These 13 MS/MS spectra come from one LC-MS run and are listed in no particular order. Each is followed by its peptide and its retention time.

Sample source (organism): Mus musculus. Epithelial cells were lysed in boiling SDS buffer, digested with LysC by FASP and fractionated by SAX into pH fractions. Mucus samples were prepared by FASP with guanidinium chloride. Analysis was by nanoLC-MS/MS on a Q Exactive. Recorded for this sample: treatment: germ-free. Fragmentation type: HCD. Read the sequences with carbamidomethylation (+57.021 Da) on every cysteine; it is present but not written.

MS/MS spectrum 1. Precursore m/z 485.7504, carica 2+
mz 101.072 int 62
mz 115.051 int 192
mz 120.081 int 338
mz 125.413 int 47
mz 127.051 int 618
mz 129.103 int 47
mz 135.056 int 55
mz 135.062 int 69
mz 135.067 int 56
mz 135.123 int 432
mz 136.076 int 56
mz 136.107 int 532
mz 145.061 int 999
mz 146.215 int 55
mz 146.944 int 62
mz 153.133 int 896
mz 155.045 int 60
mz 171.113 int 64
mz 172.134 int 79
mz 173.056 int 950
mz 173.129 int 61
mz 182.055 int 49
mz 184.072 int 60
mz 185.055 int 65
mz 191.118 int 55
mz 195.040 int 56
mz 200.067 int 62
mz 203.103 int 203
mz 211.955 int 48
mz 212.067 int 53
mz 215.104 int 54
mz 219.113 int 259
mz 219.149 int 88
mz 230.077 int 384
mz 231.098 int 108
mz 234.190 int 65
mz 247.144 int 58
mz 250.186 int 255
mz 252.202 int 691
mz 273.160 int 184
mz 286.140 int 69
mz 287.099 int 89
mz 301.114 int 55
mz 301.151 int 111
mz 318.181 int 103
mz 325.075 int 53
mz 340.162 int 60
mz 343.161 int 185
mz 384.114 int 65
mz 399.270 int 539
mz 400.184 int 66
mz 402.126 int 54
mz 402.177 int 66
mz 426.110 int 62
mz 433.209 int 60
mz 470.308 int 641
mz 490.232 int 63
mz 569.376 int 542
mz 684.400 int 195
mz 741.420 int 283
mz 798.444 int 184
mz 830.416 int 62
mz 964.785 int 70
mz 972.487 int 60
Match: DGGGDVAFVK[Label:13C(6)] [99%]
Identified fragments: 145.061 (a(2)), 173.056 (b(2)), 153.133 (y(1)), 252.202 (y(2)), 470.308 (y(4)), 569.376 (y(5)), 399.270 (y(3)), 136.107 (y(1)-NH3), 135.123 (y(1)-H2O), 230.077 (b(3)), 120.081 (imm. F), 741.420 (y(7)), 219.113 (internal-AF), 684.400 (y(6)), 115.051 (internal-GG), 343.161 (internal-GDVA), 798.444 (y(8)), 318.181 (internal-VAF), 287.099 (b(4)), 219.149 (internal-FV-CO), 286.140 (internal-DVA), 384.114 (b(5)-H2O), 234.190 (y(2)-H2O), 171.113 (internal-VA), 155.045 (b(2)-H2O), 433.209 (internal-DVAF), 247.144 (internal-FV), 191.118 (internal-AF-CO), 402.126 (b(5)), 215.104 (internal-DV), 212.067 (b(3)-H2O)
Retention time: 26.4 min

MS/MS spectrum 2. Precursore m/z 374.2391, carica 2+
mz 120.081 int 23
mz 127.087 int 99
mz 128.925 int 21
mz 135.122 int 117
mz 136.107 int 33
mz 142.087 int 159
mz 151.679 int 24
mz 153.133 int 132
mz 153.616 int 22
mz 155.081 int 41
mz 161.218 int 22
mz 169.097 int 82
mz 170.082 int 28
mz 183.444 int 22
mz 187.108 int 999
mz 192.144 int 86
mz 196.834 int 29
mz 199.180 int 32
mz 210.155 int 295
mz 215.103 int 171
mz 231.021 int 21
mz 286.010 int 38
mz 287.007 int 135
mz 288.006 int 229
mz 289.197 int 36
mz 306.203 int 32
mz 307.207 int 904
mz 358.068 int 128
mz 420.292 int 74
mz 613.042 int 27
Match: DVLIPGK[Label:13C(6)] [99%]
Identified fragments: 187.108 (a(2)), 307.207 (y(3)), 210.155 (y(2)), 215.103 (b(2)), 153.133 (y(1)), 135.122 (y(1)-H2O), 127.087 (internal-PG-CO), 192.144 (y(2)-H2O), 420.292 (y(4)), 155.081 (internal-PG), 289.197 (y(3)-H2O), 136.107 (y(1)-NH3)
Retention time: 25.9 min

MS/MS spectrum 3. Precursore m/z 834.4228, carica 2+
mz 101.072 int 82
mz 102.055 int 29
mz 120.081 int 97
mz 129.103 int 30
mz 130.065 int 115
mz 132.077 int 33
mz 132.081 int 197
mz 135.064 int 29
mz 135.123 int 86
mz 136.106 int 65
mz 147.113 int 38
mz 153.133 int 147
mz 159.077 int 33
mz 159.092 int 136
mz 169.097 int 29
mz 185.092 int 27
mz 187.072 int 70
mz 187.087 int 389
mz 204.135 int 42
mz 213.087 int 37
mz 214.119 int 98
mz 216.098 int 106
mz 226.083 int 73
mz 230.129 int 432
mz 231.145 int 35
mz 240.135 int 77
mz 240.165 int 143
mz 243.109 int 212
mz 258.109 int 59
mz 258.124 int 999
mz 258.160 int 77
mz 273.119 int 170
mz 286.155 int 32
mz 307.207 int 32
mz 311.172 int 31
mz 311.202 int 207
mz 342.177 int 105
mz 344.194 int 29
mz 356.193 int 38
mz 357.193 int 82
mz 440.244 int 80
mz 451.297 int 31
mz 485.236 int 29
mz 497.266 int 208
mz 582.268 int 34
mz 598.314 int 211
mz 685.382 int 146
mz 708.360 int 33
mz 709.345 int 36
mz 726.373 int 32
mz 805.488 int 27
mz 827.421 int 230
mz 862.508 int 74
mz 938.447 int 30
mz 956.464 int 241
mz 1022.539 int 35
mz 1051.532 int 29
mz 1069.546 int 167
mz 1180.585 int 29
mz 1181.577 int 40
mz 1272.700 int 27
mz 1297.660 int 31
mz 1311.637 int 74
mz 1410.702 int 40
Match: AWVNQLETQTGEASK[Label:13C(6)] [99%]
Identified fragments: 258.124 (b(2)), 230.129 (a(2)), 956.464 (y(9)), 827.421 (y(8)), 243.109 (internal-NQ), 598.314 (y(6)), 497.266 (y(5)), 311.202 (y(3)), 1069.546 (y(10)), 153.133 (y(1)), 240.165 (y(2)), 159.092 (imm. W), 342.177 (internal-VNQ), 214.119 (internal-VN), 135.123 (y(1)-H2O), 357.193 (b(3)), 101.072 (imm. Q), 440.244 (y(4)), 258.160 (internal-WV-CO), 1311.637 (y(12)), 187.072 (internal-GE), 136.106 (y(1)-NH3), 258.109 (internal-GEA), 356.193 (internal-NQL), 709.345 (y(7)-NH3), 582.268 (b(5)-NH3), 708.360 (y(7)-H2O), 159.077 (internal-TG), 726.373 (y(7)), 286.155 (internal-WV), 938.447 (y(9)-H2O), 1051.532 (y(10)-H2O), 102.055 (imm. E), 485.236 (internal-NQLE), 1180.585 (y(11)-NH3)
Retention time: 42.2 min

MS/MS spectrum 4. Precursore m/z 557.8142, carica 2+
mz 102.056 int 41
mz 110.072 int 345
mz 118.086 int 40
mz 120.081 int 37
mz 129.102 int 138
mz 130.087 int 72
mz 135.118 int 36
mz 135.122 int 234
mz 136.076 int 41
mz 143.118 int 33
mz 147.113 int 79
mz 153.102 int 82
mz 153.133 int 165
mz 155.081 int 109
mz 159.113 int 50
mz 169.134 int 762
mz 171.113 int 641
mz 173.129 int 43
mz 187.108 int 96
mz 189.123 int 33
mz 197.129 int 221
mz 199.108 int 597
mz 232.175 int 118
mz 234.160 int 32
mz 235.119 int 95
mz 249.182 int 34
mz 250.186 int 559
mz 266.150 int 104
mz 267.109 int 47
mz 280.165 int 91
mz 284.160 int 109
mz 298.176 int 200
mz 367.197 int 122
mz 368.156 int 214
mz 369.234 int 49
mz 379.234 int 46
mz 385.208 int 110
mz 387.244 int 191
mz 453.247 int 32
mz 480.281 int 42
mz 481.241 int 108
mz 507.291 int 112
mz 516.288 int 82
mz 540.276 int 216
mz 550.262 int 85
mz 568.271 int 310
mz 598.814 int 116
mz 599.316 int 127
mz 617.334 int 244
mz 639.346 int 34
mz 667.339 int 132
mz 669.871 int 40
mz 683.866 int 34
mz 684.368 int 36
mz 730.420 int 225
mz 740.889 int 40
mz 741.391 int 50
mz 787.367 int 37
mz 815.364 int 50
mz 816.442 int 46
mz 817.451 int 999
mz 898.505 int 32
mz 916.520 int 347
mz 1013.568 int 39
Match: TPVSITEHPK[Label:13C(6)] [99%]
Identified fragments: 817.451 (y(7)), 169.134 (internal-PV-CO), 171.113 (a(2)), 199.108 (b(2)), 250.186 (y(2)), 916.520 (y(8)), 110.072 (imm. H), 617.334 (y(5)), 135.122 (y(1)-H2O), 730.420 (y(6)), 197.129 (internal-PV), 368.156 (internal-TEH), 298.176 (b(3)), 387.244 (y(3)), 153.133 (y(1)), 367.197 (b(4)-H2O), 232.175 (y(2)-H2O), 507.291 (y(9)(2+)), 385.208 (b(4)), 284.160 (internal-PVS), 481.241 (internal-ITEH), 266.150 (internal-PVS-H2O), 187.108 (internal-VS), 235.119 (internal-HP), 280.165 (b(3)-H2O), 516.288 (y(4)), 159.113 (internal-VS-CO), 369.234 (y(3)-H2O), 267.109 (internal-EH), 480.281 (b(5)-H2O), 102.056 (imm. E), 1013.568 (y(9)), 898.505 (y(8)-H2O)
Retention time: 17.2 min

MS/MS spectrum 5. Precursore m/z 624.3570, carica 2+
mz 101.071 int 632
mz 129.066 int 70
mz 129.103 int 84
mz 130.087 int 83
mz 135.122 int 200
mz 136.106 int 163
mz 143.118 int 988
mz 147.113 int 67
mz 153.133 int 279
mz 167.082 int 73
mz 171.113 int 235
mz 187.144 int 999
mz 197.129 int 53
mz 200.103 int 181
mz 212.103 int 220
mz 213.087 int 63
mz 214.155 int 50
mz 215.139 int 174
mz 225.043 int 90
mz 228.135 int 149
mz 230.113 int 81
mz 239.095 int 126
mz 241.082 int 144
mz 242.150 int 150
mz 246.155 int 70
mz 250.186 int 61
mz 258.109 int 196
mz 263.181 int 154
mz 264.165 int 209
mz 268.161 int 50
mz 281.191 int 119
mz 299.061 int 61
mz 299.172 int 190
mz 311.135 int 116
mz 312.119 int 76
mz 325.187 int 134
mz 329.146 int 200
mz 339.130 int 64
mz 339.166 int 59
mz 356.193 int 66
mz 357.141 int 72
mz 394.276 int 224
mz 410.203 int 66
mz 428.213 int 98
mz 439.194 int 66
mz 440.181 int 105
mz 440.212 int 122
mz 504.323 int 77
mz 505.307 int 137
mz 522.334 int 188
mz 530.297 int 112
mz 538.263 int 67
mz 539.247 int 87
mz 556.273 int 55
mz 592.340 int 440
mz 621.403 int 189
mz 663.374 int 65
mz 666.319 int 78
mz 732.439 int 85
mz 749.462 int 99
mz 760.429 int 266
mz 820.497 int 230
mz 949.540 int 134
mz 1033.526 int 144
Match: GIQEAQVQLQK[Label:13C(6)] [99%]
Identified fragments: 143.118 (a(2)), 101.071 (imm. Q), 153.133 (y(1)), 171.113 (b(2)), 820.497 (y(7)), 394.276 (y(3)), 264.165 (y(2)-NH3), 329.146 (internal-QEA), 135.122 (y(1)-H2O), 299.172 (b(3)), 621.403 (y(5)), 522.334 (y(4)), 136.106 (y(1)-NH3), 263.181 (y(2)-H2O), 505.307 (y(4)-NH3), 949.540 (y(8)), 281.191 (y(2)), 311.135 (internal-QEA-H2O), 530.297 (y(9)-H2O(2+)), 749.462 (y(6)), 428.213 (b(4)), 732.439 (y(6)-NH3), 504.323 (y(4)-H2O), 356.193 (internal-QVQ), 410.203 (b(4)-H2O)
Retention time: 28.2 min

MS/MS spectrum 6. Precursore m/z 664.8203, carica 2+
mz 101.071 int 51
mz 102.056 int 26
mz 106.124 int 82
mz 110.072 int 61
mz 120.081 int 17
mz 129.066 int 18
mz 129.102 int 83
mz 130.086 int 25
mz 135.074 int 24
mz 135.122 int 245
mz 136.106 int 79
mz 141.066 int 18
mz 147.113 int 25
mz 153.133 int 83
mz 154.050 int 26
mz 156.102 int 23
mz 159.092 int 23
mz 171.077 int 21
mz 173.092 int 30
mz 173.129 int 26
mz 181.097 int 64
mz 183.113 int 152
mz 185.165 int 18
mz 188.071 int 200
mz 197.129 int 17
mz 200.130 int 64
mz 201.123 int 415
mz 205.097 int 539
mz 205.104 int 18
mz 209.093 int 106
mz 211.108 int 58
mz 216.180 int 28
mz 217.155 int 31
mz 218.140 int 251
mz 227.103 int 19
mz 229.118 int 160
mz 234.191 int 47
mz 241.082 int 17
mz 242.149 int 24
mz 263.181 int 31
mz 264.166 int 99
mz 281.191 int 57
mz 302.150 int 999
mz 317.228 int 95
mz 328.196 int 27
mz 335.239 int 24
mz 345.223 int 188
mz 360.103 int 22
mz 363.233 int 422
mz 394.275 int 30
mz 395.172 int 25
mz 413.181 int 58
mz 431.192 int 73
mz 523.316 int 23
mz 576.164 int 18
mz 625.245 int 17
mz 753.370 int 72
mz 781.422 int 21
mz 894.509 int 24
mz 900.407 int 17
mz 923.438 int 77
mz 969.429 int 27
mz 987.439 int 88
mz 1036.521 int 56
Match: EVLSM[Oxidation]DDEIQK[Label:13C(6)] [99%]
Identified fragments: 201.123 (a(2)), 135.122 (y(1)-H2O), 229.118 (b(2)), 264.166 (y(2)-NH3), 987.439 (y(8)), 153.133 (y(1)), 136.106 (y(1)-NH3), 923.438 (y(8)-CH4SO), 753.370 (y(6)), 211.108 (b(2)-H2O), 281.191 (y(2)), 1036.521 (y(9)-CH4SO), 101.071 (imm. Q), 263.181 (y(2)-H2O), 394.275 (y(3)), 969.429 (y(8)-H2O), 102.056 (a(1)), 523.316 (y(4)), 360.103 (internal-DDE), 900.407 (y(7))
Retention time: 26.1 min

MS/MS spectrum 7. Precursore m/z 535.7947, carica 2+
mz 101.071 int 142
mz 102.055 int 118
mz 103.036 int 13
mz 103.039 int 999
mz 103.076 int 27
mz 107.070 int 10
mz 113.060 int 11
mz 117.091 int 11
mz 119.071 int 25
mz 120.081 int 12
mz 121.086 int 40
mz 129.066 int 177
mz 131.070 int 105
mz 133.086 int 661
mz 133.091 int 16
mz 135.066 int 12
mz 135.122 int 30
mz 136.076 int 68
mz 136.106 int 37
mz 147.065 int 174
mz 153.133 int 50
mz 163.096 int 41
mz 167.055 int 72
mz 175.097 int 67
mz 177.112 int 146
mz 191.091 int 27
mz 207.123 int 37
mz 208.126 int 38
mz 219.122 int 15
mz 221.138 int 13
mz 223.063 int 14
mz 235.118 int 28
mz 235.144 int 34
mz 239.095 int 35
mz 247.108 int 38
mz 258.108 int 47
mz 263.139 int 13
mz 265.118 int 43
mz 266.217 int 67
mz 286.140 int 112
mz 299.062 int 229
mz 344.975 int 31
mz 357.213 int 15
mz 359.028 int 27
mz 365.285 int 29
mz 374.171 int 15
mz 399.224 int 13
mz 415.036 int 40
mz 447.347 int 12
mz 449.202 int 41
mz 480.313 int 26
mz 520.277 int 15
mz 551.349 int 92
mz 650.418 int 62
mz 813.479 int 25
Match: GAEYVADVLK[Label:13C(6)] [99%]
Identified fragments: 129.066 (b(2)), 101.071 (a(2)), 102.055 (imm. E), 551.349 (y(5)), 136.076 (imm. Y), 266.217 (y(2)), 650.418 (y(6)), 153.133 (y(1)), 258.108 (b(3)), 136.106 (y(1)-NH3), 135.122 (y(1)-H2O), 365.285 (y(3)), 480.313 (y(4)), 813.479 (y(7))
Retention time: 40.0 min

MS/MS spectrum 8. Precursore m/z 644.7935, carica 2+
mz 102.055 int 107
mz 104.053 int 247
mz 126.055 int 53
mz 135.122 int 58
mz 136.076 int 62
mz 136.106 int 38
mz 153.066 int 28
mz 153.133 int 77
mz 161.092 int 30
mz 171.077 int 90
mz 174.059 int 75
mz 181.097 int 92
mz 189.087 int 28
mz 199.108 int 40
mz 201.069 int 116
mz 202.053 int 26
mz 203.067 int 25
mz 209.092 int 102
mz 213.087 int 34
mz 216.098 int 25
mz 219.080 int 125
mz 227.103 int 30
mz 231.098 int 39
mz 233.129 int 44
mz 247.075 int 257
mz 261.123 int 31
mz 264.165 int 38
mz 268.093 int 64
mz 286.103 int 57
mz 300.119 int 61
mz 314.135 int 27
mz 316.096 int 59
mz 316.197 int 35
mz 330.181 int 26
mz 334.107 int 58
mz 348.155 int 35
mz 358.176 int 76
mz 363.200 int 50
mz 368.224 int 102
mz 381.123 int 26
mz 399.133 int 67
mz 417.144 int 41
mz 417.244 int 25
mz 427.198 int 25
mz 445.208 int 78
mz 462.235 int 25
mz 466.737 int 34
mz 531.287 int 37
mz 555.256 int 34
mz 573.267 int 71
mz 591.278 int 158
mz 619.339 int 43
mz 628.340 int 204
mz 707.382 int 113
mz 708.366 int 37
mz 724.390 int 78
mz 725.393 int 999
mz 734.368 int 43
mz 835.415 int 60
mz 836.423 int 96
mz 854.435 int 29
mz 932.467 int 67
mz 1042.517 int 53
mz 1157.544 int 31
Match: MDSTEPPYSQK[Label:13C(6)] [99%]
Identified fragments: 725.393 (y(6)), 247.075 (b(2)), 104.053 (imm. M), 628.340 (y(5)), 219.080 (a(2)), 707.382 (y(6)-H2O), 102.055 (imm. E), 368.224 (y(3)), 209.092 (internal-EP-H2O), 836.423 (y(7)-H2O), 171.077 (internal-ST-H2O), 445.208 (internal-PPYS), 153.133 (y(1)), 358.176 (internal-PPY), 573.267 (internal-PPYSQ), 136.076 (imm. Y), 316.096 (b(3)-H2O), 135.122 (y(1)-H2O), 334.107 (b(3)), 1042.517 (y(9)), 363.200 (y(6)(2+)), 233.129 (internal-PY-CO), 417.144 (b(4)-H2O), 199.108 (internal-EP-CO), 231.098 (internal-TE), 136.106 (y(1)-NH3), 264.165 (y(2)-NH3), 708.366 (y(6)-NH3), 531.287 (y(4)), 348.155 (internal-PYS), 213.087 (internal-TE-H2O), 1157.544 (y(10)), 261.123 (internal-PY), 227.103 (internal-EP), 161.092 (internal-ST-CO), 854.435 (y(7)), 189.087 (internal-ST), 216.098 (internal-SQ), 203.067 (internal-DS)
Retention time: 19.6 min

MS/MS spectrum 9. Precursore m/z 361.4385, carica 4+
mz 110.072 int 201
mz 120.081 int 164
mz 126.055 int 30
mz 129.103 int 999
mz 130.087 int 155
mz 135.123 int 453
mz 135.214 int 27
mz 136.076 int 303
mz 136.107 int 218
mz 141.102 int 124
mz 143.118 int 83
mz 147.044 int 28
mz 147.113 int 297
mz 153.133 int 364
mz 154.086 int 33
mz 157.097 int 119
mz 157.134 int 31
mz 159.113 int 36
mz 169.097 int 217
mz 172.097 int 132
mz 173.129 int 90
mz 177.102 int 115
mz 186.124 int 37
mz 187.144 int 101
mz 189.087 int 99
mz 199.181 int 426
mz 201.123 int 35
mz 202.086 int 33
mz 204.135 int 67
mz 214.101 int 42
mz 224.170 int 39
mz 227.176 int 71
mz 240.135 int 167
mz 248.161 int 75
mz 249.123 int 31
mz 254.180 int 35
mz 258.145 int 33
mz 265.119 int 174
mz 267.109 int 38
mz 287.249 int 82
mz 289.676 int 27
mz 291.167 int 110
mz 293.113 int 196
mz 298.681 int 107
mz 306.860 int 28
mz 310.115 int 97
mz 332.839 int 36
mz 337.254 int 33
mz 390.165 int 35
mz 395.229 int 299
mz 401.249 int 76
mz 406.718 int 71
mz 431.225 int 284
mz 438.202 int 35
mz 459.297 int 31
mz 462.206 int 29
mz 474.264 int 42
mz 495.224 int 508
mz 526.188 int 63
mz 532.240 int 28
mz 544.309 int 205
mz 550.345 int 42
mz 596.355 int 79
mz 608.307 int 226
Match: YEPAAVSEHGDK[Label:13C(6)]K[Label:13C(6)] [99%]
Identified fragments: 135.123 (y(1)-H2O), 153.133 (y(1)), 136.076 (imm. Y), 136.107 (y(1)-NH3), 110.072 (imm. H), 293.113 (b(2)), 265.119 (a(2)), 240.135 (internal-PAA), 298.681 (y(5)(2+)), 310.115 (internal-HGD), 287.249 (y(2)), 596.355 (y(5)), 406.718 (y(7)(2+)), 390.165 (b(3)), 258.145 (internal-AVS), 459.297 (y(4)), 532.240 (b(5)), 289.676 (y(5)-H2O(2+))
Retention time: 10.9 min

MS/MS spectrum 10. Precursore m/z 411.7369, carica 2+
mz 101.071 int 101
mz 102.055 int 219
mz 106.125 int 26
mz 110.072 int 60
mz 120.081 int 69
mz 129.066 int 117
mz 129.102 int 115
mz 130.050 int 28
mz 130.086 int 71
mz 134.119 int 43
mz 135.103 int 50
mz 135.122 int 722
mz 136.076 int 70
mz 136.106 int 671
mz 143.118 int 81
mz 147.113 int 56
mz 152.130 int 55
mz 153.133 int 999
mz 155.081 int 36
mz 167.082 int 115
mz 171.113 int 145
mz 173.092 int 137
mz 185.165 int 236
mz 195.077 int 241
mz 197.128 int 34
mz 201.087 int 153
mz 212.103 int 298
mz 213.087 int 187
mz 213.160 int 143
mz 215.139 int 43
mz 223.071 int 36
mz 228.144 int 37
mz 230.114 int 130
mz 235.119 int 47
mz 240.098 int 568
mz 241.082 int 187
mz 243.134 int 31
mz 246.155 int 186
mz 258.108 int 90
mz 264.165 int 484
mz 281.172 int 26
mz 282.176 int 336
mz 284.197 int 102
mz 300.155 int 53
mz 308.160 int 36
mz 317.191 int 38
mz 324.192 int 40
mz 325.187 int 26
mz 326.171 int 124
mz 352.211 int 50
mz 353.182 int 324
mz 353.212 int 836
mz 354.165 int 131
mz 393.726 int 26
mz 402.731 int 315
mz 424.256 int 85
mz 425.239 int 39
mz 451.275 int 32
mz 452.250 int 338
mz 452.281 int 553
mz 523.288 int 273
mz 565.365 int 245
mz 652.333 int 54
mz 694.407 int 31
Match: QEIVAEK[Label:13C(6)] [99%]
Identified fragments: 153.133 (y(1)), 353.212 (y(3)), 135.122 (y(1)-H2O), 136.106 (y(1)-NH3), 240.098 (b(2)-H2O), 452.281 (y(4)), 264.165 (y(2)-H2O), 452.250 (b(4)-H2O), 282.176 (y(2)), 353.182 (b(3)-H2O), 402.731 (prec-H2O(2+)), 523.288 (b(5)-H2O), 565.365 (y(5)), 185.165 (internal-IV-CO), 102.055 (imm. E), 241.082 (b(2)-NH3), 201.087 (internal-AE), 171.113 (internal-VA), 213.160 (internal-IV), 173.092 (internal-AE-CO), 354.165 (b(3)-NH3), 230.114 (a(2)), 284.197 (internal-IVA), 101.071 (a(1)), 258.108 (b(2)), 143.118 (internal-VA-CO), 652.333 (b(6)-H2O), 300.155 (internal-VAE), 215.139 (internal-EI-CO), 694.407 (y(6)), 243.134 (internal-EI)
Retention time: 11.0 min

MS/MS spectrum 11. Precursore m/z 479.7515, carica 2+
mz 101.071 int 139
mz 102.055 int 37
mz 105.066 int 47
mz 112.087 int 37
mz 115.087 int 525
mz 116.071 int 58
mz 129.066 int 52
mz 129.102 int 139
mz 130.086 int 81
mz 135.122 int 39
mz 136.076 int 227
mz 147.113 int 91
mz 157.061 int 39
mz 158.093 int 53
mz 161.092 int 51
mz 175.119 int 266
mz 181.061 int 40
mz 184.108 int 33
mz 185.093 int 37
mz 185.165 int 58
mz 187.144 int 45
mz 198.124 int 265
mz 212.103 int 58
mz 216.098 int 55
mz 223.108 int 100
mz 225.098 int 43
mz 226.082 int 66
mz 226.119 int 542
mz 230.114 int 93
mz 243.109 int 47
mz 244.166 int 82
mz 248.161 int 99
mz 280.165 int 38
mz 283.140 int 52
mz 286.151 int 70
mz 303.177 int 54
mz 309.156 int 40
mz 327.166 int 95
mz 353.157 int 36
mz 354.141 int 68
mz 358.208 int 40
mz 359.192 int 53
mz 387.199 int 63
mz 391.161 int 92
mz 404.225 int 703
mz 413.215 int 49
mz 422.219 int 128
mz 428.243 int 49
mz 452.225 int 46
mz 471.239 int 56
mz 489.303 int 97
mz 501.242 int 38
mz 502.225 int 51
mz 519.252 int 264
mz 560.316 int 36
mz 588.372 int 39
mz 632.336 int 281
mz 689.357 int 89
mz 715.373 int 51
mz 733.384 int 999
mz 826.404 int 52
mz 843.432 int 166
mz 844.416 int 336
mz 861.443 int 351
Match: PQTLDTQR [99%]
Identified fragments: 733.384 (y(6)), 404.225 (y(3)), 226.119 (b(2)), 861.443 (y(7)), 844.416 (y(7)-NH3), 632.336 (y(5)), 175.119 (y(1)), 198.124 (a(2)), 519.252 (y(4)), 843.432 (y(7)-H2O), 101.071 (imm. Q), 422.219 (y(7)-H2O(2+)), 327.166 (b(3)), 230.114 (internal-QT), 286.151 (y(2)-NH3), 387.199 (y(3)-NH3), 212.103 (internal-QT-H2O), 471.239 (prec-NH3(2+)), 303.177 (y(2)), 158.093 (y(1)-NH3), 715.373 (y(6)-H2O), 502.225 (y(4)-NH3), 309.156 (b(3)-H2O), 501.242 (y(4)-H2O), 112.087 (imm. R-NH3)
Retention time: 11.0 min

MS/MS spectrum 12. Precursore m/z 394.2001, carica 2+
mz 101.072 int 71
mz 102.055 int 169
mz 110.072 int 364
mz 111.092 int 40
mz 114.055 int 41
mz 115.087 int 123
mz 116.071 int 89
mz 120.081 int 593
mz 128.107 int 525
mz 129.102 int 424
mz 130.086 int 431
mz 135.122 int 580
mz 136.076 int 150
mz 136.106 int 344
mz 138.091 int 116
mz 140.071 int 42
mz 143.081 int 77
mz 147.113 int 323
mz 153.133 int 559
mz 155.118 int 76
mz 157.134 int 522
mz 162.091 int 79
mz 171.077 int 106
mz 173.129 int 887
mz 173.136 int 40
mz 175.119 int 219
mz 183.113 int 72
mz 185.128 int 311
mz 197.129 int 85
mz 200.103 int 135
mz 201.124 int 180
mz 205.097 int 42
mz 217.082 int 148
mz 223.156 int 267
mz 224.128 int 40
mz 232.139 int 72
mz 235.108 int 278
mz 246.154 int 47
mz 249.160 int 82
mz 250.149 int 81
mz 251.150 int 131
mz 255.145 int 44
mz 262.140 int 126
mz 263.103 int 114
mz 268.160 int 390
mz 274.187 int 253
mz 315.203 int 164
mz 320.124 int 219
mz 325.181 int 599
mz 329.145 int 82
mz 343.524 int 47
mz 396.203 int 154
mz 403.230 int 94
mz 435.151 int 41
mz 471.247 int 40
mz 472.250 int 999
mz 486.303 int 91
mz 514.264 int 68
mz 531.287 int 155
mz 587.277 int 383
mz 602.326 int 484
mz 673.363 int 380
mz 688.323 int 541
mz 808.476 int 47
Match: VTDFGDK[Label:13C(6)] [99%]
Identified fragments: 472.250 (y(4)), 173.129 (a(2)), 325.181 (y(3)), 120.081 (imm. F), 135.122 (y(1)-H2O), 153.133 (y(1)), 688.323 (y(6)), 268.160 (y(2)), 587.277 (y(5)), 136.106 (y(1)-NH3), 320.124 (internal-DFG), 201.124 (b(2)), 250.149 (y(2)-H2O), 183.113 (b(2)-H2O), 435.151 (internal-DFGD)
Retention time: 11.7 min

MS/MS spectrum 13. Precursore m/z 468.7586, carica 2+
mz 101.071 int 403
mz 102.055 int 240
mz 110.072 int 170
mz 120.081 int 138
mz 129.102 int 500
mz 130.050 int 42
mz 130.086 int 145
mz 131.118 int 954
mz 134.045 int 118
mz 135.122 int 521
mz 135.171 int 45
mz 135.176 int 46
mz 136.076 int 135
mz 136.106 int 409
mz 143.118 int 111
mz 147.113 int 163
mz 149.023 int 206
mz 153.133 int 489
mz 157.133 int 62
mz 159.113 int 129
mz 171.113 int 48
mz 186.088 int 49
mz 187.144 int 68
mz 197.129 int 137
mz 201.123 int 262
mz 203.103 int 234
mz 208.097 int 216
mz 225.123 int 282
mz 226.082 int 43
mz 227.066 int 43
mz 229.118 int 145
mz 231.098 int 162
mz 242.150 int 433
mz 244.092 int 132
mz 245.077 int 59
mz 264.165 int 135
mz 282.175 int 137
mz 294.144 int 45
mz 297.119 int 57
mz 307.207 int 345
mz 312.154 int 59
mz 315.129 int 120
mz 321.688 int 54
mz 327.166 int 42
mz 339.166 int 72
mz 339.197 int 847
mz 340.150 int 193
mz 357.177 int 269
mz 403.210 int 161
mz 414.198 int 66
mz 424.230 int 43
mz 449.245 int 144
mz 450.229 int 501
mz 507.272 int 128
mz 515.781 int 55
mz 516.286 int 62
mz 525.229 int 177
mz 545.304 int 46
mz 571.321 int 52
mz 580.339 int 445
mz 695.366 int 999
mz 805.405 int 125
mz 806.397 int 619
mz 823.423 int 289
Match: LQDLQGEK[Label:13C(6)] [99%]
Identified fragments: 695.366 (y(6)), 339.197 (y(3)), 806.397 (y(7)-NH3), 135.122 (y(1)-H2O), 450.229 (y(4)-NH3), 153.133 (y(1)), 580.339 (y(5)), 242.150 (b(2)), 136.106 (y(1)-NH3), 101.071 (imm. Q), 823.423 (y(7)), 225.123 (b(2)-NH3), 357.177 (b(3)), 201.123 (internal-DL-CO), 102.055 (imm. E), 340.150 (b(3)-NH3), 403.210 (y(7)-H2O(2+)), 229.118 (internal-DL), 449.245 (y(4)-H2O), 282.175 (y(2)), 264.165 (y(2)-H2O), 244.092 (internal-QD), 315.129 (internal-QGE), 339.166 (b(3)-H2O), 414.198 (internal-DLQG), 297.119 (internal-QGE-H2O), 186.088 (internal-QG)
Retention time: 14.2 min